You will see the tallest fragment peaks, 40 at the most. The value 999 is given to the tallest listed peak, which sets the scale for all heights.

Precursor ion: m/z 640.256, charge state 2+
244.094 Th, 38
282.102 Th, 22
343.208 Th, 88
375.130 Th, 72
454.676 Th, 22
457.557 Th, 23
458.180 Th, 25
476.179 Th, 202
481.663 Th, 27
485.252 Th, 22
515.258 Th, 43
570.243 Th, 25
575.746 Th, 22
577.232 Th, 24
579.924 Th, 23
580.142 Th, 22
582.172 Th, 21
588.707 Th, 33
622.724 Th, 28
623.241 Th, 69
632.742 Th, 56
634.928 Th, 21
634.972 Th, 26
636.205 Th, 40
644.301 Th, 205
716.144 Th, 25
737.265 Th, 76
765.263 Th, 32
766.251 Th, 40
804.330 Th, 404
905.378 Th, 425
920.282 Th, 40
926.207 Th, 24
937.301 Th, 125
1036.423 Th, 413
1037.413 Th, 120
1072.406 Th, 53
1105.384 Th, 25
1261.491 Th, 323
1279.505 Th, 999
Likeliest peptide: DQMTC[Carbamidomethyl]EGDPAR
P(correct): 0.99
Alternative assignments: none
Share of listed intensity explained: 73%
Source protein: Low-density lipoprotein receptor-related protein 2 (Lrp2, A2ARV4)
Species: Mus musculus
Precursor neutral mass: 1278.497 Da
Fragment annotation:
- 244.094: b2+
- 343.208: y3+
- 375.130: b3+
- 476.179: b4+
- 515.258: y5+
- 636.205: b5+
- 644.301: y6+
- 765.263: b6+
- 804.330: y7+
- 905.378: y8+
- 920.282: b8-NH3+
- 937.301: b8+
- 1036.423: y9+
- 1105.384: b10+
- 1279.505: precursor+

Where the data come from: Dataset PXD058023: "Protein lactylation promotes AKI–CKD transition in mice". Sample organism: Mus musculus. Sample conditions: material: kidney. Proteins were subjected to digestion with trypsin. What were the spectra measured on? timsTOF Pro. The peak lists were processed by MaxQuant, which moves fragments of known charge to their 1+ m/z.